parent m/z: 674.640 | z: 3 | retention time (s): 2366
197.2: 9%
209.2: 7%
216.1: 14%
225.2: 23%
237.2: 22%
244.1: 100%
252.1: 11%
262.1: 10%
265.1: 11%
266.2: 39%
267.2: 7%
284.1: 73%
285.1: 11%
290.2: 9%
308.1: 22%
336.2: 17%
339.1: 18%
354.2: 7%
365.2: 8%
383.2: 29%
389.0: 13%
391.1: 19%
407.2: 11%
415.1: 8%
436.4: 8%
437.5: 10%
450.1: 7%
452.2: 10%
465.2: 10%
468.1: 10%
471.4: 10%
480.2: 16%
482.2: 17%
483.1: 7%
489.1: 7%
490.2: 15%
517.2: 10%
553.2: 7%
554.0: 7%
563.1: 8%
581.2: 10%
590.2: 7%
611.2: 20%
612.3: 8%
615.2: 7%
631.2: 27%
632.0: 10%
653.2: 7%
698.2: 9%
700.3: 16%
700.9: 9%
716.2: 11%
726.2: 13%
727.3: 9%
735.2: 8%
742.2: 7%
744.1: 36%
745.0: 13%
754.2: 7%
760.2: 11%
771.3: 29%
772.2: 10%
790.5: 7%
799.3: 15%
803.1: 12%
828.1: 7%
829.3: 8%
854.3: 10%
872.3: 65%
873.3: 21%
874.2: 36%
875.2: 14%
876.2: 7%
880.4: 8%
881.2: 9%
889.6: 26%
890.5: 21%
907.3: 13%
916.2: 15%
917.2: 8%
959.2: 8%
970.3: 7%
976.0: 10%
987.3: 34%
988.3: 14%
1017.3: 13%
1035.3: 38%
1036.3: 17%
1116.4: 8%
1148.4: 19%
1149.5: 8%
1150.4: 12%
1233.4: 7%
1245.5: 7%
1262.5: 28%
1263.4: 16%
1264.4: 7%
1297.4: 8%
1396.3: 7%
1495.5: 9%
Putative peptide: AD[Carbamidomethyl]YESHNLYTC[Carbamidomethyl]EVVHK
Match confidence: 0.65
Other contenders: [Carbamidomethyl]-ADYESHNLYTC[Carbamidomethyl]EVVHK (0.20)
Positional isomers that this scan does not fully resolve.
Measured neutral mass: 2020.898 Da
Marked peaks (best match):
- 244.1: b2
- 266.2: y2-H2O
- 284.1: y2
- 365.2: y3-H2O
- 383.2: y3
- 389.0: b3-H2O
- 407.2: b3
- 437.5: b7^2
- 465.2: y4-NH3
- 482.2: y4
- 483.1: y4 M+1
- 611.2: y5
- 612.3: y5 M+1
- 700.3: y11^2
- 742.2: b6-H2O
- 744.1: y12^2
- 754.2: y6-NH3
- 760.2: b6
- 771.3: y6
- 772.2: y6 M+1
- 854.3: y7-H2O
- 872.3: y7
- 873.3: y7 M+1
- 874.2: b7
- 875.2: b7 M+1
- 970.3: b8-NH3
- 976.0: y15^2
- 987.3: b8
- 988.3: b8 M+1
- 1017.3: y8-H2O
- 1035.3: y8
- 1036.3: y8 M+1
- 1148.4: y9
- 1149.5: y9 M+1
- 1150.4: b9
- 1233.4: b10-H2O
- 1245.5: y10-NH3
- 1262.5: y10
- 1263.4: y10 M+1

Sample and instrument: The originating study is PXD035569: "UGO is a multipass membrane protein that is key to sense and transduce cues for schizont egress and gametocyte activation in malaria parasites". Origin (species): Plasmodium berghei ANKA. Recorded for this sample: strain: ANKA; material: purified gametocytes; extract: co-immunoprecipitation, on-bead trypsin digest. enzyme=trypsin. MS/MS acquired on Orbitrap Fusion Lumos. Low-resolution MS/MS; allow 0.5 m/z on fragment masses.